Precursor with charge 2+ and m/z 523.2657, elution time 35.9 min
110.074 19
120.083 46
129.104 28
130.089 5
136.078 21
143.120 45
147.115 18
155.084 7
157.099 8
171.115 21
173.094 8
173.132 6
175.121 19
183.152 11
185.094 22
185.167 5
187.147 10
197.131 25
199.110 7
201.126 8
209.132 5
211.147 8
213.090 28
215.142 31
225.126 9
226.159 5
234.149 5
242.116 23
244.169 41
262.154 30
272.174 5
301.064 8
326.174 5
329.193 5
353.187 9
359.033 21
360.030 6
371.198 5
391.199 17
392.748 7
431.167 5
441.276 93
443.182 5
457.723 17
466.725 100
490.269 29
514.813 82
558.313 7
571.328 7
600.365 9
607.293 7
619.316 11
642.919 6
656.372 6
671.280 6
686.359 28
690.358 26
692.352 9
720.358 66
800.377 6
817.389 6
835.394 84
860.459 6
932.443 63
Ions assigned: y1 +R 175.121, y2 +S 262.154, y3 +E 391.199, y4 +V 490.269, y5 +E 619.316, y6 +T 720.358, y7 +D 835.394, y8 +P 932.443, y8 2+ 466.725, b2 +IP 211.147, b3 +D 326.174, y8-H2O 2+ 457.723, a2 183.152, int PDTE 443.182
Proposed peptide: IPDTEVESR
Reliability: very high
Modifications: none | Molecular formula: C43H72N12O18 | Precursor error: +7.7 ppm | Bond coverage: 8 of 8 | Protein match: Protein phosphatase 1 regulatory subunit 1A (PPP1R1A, Q13522) | Organism: Homo sapiens | Measured neutral mass: 1044.517 Da | Order taken from the database: none

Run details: Taxonomy: Homo sapiens. For these spectra the fragmentation method was HCD.